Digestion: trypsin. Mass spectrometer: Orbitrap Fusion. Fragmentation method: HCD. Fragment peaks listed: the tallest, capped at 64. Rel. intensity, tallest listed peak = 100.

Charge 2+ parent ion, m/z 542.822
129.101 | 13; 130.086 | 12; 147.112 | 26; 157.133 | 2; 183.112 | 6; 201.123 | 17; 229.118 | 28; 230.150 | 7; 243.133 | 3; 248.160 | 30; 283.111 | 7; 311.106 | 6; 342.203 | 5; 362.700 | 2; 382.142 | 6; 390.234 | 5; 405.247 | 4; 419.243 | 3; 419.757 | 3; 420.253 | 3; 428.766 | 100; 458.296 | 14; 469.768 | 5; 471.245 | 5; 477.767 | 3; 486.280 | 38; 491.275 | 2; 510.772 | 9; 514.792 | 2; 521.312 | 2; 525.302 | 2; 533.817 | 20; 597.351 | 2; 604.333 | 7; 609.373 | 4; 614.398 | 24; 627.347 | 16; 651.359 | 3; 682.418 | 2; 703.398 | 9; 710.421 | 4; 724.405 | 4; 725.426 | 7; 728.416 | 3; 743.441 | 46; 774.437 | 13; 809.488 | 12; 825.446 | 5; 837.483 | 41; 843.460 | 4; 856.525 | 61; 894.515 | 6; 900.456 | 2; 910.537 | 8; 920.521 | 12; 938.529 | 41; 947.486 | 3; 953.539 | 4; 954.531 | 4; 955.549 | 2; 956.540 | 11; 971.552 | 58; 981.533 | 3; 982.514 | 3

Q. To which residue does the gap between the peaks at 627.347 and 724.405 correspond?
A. The distance between the peaks is 97.058, which fits the residue mass of proline (P), 97.053.

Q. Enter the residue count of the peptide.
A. Residues: 9.

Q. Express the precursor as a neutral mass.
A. It comes to 1083.629 Da, via (m/z − 1.00728) × 2.

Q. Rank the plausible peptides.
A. LDIERPITK (prob. 99%)

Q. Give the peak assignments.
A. y7^2+ 428.766, y7 856.525, y8 971.552, y6 743.441, b8 938.529, b7 837.483, y8^2+ 486.280, y2 248.160, b2 229.118, y1 147.112, y5 614.398, parent-H2O^2+ 533.817, a2 201.123, b5 627.347, y4 458.296, y1-H2O 129.101, a7 809.488, b8-H2O 920.521, y1-NH3 130.086, a8 910.537, y6-H2O 725.426, y2-H2O 230.150, b4 471.245, b8^2+ 469.768, b3 342.203, y8-H2O 953.539, y8-NH3 954.531, b6 724.405, y7-NH3^2+ 420.253, y7-H2O^2+ 419.757, b7^2+ 419.243, y8-NH3^2+ 477.767, IE internal 243.133, b6^2+ 362.700

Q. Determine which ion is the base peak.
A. The identity of the m/z 428.766 peak is y7^2+: the last 7 residues (IERPITK), charge 2+.

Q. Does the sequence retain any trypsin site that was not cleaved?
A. Missed sites: 0.

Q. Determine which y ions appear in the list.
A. y1, y2, y4, y5, y6, y7 and y8.